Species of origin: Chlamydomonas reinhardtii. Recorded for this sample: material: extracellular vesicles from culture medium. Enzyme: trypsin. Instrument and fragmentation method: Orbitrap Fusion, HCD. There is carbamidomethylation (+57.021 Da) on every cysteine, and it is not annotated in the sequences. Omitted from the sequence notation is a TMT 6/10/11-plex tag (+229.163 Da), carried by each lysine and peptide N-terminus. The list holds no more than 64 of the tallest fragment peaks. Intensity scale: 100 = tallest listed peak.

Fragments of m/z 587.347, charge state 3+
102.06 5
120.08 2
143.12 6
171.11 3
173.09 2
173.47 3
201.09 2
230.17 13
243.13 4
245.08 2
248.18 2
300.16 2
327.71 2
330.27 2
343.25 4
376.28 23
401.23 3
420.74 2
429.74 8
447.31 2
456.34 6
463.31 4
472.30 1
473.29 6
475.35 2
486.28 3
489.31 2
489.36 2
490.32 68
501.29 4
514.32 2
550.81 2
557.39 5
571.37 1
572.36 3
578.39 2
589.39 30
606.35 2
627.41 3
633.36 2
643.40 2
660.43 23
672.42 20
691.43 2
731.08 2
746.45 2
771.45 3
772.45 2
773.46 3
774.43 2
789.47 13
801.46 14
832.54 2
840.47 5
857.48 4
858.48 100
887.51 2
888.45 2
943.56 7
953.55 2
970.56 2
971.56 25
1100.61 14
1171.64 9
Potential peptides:
1. LLTDEGLEAVNK [confident]
PTMs: only the fixed ones
Cleavages seen: 11 of 11
Species: Escherichia coli
Observed mass: 1759.019 Da
Peptide ends: one end was not made by the enzyme
Peak annotations: 858.48 (b(6)); 490.32 (y(2)); 589.39 (y(3)); 971.56 (b(7)); 660.43 (y(4)); 376.28 (y(1)); 672.42 (b(4)); 801.46 (b(5)); 1100.61 (b(8)); 230.17 (tag ion); 789.47 (y(5)); 1171.64 (b(9)); 943.56 (a(7)); 473.29 (y(2)-NH3); 143.12 (internal GL-CO); 456.34 (b(2)); 840.47 (b(6)-H2O); 102.06 (immonium E); 557.39 (b(3)); 343.25 (b(1)); 243.13 (internal LE); 171.11 (internal GL); 572.36 (y(3)-NH3); 771.45 (y(5)-H2O); 773.46 (a(5)); 772.45 (y(5)-NH3); 953.55 (b(7)-H2O); 201.09 (internal EA); 300.16 (internal EGL); 245.08 (internal DE); 173.09 (internal EA-CO); 643.40 (y(4)-NH3)